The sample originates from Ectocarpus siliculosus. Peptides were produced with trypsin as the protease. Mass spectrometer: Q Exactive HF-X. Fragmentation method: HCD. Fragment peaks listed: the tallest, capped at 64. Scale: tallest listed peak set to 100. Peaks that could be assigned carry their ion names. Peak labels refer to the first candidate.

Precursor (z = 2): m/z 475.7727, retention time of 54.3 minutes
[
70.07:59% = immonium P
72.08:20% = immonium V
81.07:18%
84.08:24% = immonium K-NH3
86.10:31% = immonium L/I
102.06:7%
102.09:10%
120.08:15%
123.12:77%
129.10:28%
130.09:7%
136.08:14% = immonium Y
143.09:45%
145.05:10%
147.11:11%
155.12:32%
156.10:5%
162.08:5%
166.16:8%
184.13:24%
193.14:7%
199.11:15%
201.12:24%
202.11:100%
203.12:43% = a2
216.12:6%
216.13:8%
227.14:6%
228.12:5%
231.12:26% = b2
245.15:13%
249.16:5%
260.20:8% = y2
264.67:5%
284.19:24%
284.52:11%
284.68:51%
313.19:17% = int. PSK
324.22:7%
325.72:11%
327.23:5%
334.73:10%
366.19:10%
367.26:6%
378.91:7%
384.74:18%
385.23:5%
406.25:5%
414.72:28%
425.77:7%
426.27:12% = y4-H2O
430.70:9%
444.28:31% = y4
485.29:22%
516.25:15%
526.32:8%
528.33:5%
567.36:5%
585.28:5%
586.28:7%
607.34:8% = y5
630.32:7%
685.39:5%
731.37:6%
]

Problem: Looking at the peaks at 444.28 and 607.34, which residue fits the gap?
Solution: For a gap of 163.06, the match is tyrosine (Y), with residue mass 163.06.

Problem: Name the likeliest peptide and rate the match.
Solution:
- VMLYPSKI (0.98)

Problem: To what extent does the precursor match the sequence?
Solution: From the calculated m/z, 475.7726, an error of +0.2 ppm follows.

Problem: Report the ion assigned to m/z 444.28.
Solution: Assignment for m/z 444.28: y4, i.e. the last 4 residues (PSKI), charge 1+.

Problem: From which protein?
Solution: Ribosomal protein L35 (Esi_0391_0021, D7G033), residues 149 to 156.